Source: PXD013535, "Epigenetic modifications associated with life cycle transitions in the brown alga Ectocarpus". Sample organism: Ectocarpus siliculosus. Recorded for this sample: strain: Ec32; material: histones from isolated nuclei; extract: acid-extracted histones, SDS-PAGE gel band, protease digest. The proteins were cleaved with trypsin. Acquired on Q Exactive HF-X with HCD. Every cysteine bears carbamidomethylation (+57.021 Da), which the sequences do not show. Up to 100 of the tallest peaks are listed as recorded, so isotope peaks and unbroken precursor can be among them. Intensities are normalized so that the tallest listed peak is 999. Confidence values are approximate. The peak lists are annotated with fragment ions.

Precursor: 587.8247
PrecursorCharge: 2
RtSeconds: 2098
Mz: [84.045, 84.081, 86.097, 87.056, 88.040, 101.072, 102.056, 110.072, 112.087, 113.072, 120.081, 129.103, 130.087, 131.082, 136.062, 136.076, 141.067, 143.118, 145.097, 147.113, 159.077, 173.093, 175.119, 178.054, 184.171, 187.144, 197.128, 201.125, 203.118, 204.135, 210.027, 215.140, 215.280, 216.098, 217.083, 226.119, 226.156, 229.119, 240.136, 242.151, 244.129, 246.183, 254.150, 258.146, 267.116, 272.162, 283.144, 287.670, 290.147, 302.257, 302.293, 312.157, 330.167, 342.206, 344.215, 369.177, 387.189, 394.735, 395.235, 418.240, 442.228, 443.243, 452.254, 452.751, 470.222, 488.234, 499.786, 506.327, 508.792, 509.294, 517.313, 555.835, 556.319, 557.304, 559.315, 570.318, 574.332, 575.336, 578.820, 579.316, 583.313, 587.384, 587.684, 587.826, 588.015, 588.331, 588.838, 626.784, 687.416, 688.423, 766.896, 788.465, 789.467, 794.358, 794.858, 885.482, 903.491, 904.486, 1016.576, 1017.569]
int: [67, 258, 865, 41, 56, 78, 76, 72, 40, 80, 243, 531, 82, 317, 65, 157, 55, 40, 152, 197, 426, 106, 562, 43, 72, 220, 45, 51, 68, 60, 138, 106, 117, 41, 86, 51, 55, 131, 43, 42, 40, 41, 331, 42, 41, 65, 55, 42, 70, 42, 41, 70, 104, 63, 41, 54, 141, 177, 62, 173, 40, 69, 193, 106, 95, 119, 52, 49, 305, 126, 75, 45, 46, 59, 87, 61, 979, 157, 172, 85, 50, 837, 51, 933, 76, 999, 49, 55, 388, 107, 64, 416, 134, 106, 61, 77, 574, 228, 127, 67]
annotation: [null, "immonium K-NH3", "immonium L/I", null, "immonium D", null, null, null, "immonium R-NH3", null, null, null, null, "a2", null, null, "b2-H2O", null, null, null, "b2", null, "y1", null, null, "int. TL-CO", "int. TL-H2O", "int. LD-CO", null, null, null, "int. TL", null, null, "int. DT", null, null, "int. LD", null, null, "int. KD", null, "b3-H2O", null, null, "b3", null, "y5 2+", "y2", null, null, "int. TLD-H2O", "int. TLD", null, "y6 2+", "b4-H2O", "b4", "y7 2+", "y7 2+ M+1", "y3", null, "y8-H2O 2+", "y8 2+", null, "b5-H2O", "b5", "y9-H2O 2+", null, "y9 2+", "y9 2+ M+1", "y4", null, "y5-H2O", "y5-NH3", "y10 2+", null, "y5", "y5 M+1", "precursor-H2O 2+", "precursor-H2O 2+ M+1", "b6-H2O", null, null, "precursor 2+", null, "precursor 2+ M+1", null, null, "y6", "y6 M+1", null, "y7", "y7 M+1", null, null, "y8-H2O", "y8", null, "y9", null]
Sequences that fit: {"GTLDTIGVKDR": 0.99}
Mods: none; Elemental formula: C49H87N15O18; Calculated mass: 1173.6354 Da; Precursor mass error: -0.4 ppm; Cleavages seen: 10 of 10; Protein: Small ribosomal subunit protein uS12c (rps12, D1J727); Protein positions: 100-110; Stretches of unproven order: none